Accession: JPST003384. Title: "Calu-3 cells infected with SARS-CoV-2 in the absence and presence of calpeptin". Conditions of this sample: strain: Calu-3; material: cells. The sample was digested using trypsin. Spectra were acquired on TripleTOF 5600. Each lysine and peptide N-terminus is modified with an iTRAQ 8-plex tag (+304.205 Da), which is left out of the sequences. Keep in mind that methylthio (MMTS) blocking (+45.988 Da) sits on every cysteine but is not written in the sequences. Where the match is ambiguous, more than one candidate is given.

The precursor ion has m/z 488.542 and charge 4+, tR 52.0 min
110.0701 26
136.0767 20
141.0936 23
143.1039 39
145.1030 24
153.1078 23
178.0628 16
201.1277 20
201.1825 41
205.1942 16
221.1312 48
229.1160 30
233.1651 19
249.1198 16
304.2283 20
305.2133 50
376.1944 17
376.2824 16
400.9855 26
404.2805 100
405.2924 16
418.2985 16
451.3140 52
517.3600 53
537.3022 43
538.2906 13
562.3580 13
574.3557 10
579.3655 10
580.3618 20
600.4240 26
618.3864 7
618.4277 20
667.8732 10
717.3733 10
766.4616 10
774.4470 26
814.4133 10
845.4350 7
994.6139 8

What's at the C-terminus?
Residue: lysine (K).

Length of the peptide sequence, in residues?
A total of 12 residues.

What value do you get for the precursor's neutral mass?
The value is 1950.139 Da, the product of (m/z − 1.00728) and 4.

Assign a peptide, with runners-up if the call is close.
* VITFIDLAGHEK - 99%

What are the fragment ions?
451.3140,y1 +K
580.3618,y2 +E
774.4470,y4 +GH
537.3022,y7²⁺ +DLA
404.2805,b1 +V
517.3600,b2 +I
562.3580,y2-H2O
376.2824,a1
110.0701,immonium H
305.2133,whole tag

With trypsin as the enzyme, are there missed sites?
Zero missed sites.

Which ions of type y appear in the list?
y1, y2, y4 and y7.